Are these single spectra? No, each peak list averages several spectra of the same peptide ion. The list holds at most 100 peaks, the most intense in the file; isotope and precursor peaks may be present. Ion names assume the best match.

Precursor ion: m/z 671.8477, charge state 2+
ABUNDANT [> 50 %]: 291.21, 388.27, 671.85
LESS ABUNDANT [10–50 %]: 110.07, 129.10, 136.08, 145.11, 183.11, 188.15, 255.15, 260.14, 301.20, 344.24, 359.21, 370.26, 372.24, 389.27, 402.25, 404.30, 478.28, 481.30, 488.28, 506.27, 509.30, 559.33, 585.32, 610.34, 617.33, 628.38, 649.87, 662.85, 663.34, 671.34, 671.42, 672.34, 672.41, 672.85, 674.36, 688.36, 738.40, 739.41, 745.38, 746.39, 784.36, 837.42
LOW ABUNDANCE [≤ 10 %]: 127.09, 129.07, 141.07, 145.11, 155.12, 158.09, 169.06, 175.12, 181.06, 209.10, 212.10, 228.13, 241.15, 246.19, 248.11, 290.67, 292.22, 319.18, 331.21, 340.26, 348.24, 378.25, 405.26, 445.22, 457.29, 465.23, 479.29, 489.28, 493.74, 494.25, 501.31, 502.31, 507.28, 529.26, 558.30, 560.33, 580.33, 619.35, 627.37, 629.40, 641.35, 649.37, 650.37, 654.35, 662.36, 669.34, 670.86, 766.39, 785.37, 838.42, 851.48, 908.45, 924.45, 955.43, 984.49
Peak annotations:
291.21 → y1
388.27 → y2
502.31 → y3
559.33 → y4
674.36 → y5
837.42 → y6
984.49 → y7
260.14 → b1
359.21 → b2
506.27 → b3
669.34 → b4
784.36 → b5
955.43 → b7
370.26 → y2-H2O
331.21 → a2
478.28 → a3
641.35 → a4
671.85 → p++
136.08 → imm(Y)
145.11 → cleaved tag
292.22 → y1 iso1
389.27 → y2 iso1
479.29 → a3 iso1
507.28 → b3 iso1
560.33 → y4 iso1
672.34 → p++ iso1
672.85 → p++ iso2
785.37 → b5 iso1
838.42 → y6 iso1
Rank 1: (+144.10)-DVFYDGNPK(+144.10) (0.99)
Mods: an iTRAQ 4-plex tag on the N-terminus and an iTRAQ 4-plex tag on K9 | Molecular formula: C56[13C]6H91N13[15N]2O18 | Share of listed intensity explained: 44% | Bond coverage: 8 of 8 | Residues whose order the peaks leave open: none

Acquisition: In terms of species, the sample is from Plasmodium falciparum. Fragmentation type: HCD.